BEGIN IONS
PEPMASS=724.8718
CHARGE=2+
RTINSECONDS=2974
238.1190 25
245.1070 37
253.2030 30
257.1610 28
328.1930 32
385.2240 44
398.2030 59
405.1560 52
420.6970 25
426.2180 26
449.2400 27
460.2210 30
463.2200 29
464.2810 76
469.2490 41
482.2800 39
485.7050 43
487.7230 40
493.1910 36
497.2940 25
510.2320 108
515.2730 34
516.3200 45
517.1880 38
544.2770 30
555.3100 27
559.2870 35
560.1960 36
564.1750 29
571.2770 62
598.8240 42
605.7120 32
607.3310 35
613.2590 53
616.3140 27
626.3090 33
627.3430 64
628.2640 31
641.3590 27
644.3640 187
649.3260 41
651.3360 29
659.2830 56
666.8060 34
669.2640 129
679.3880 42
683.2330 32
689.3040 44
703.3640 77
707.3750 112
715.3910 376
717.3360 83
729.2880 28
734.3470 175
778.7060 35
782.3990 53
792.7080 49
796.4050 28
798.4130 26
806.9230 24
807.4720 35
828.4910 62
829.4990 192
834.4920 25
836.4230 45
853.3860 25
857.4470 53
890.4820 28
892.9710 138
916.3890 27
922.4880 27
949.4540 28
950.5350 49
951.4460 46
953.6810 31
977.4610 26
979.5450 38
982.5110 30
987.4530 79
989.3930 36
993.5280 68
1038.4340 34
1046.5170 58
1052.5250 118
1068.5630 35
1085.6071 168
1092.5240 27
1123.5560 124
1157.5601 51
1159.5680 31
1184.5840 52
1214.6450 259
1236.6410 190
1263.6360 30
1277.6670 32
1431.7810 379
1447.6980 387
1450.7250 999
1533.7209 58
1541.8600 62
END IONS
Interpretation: AYEEQLAQLQQK
Reliability: near certain
Formula: C63H101N17O22 | Error: -1.1 ppm | Explained intensity: 17% | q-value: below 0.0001 | Precursor neutral mass: 1447.729 Da | Order taken from the database: A1-Y2, Q10-K12
Peak assignments: y(2)-H2O at 257.1610, y(3)-H2O at 385.2240, b(4) at 493.1910, y(4) at 516.3200, y(10)-H2O(2+) at 598.8240, y(5)-NH3 at 627.3430, y(5) at 644.3640, b(6) at 734.3470, y(7) at 828.4910, b(8)-NH3 at 916.3890, b(9) at 1046.5170, y(9)-NH3 at 1068.5630, y(9) at 1085.6071, b(10)-NH3 at 1157.5601, y(10) at 1214.6450

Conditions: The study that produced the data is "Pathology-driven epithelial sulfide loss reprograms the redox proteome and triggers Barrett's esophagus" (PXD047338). The sample was sourced from Homo sapiens. Recorded for this sample: material: esophageal biopsy. Digestion enzyme: trypsin. What were the spectra measured on? timsTOF Pro 2.